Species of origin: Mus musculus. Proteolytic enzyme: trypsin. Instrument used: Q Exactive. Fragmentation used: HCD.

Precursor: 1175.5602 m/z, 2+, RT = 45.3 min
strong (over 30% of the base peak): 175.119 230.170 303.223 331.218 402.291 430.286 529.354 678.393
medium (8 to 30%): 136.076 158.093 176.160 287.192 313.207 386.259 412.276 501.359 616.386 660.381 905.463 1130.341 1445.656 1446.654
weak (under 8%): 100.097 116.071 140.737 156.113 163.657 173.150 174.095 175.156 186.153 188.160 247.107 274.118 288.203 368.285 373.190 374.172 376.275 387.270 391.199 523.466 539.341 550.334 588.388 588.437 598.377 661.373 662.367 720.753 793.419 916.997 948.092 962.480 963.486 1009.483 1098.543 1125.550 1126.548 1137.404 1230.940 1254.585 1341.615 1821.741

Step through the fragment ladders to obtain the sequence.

The neutral mass calculated from the precursor m/z 1175.5602 and charge 2+ is 2349.106 Da.

y ladder, starting at 19.018 for water plus a proton, read from the C-terminus:
y1 175.119: +156.101 = R
y2 288.203: +113.084 = L/I
y3 387.270: +99.067 = V
y4 550.334: +163.064 = Y
y5 678.393: +128.059 = Q
y6 793.419: +115.026 = D
y ion 1445.656: +652.237 = a stretch of undetermined residues
MH+ exceeds the last y ion by 904.46, corresponding to a stretch of undetermined residues

Here is the b series, read from the N-terminus and starting from a proton (1.007):
b1 331.218: +330.211 = T with the terminal +229.16
b2 430.286: +99.068 = V
b3 529.354: +99.068 = V
b4 616.386: +87.032 = S
b6 905.463: +289.077 = a gap consistent with C(+57.02) + E
b7 962.480: +57.017 = G
b8 1125.550: +163.070 = Y
b9 1254.585: +129.035 = E
b10 1341.615: +87.030 = S

b 1341.615 plus y 793.419 differs from the neutral mass plus two protons by 216.09 = a gap consistent with D + T, or E + S

Result: [TMT6plex]-TVVS<289.077>GYES<216.09>DQYVLR, incomplete where a mass is shown. Mass does not tell L from I, so L stands for either.

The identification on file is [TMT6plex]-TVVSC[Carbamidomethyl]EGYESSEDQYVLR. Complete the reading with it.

The gap of 289.077 is C[Carbamidomethyl]E, calculated 289.073.
The gap of 216.09 is SE, calculated 216.075.
The peptide's calculated mass is 2349.100 Da.

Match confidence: 0.99
Interpreted peaks: 136.076 Imm-Y | 158.093 y1-NH3 | 175.119 y1 | 230.170 whole tag | 288.203 y2 | 303.223 a1 | 331.218 b1 | 387.270 y3 | 391.199 int(QYV) | 402.291 a2 | 412.276 b2-H2O | 430.286 b2 | 501.359 a3 | 529.354 b3 | 550.334 y4 | 588.388 a4 | 598.377 b4-H2O | 616.386 b4 | 661.373 y5-NH3 | 678.393 y5 | 793.419 y6 | 905.463 b6 | 962.480 b7 | 1125.550 b8 | 1126.548 b8 13C | 1254.585 b9 | 1341.615 b10 | 1445.656 y12 | 1446.654 y12 13C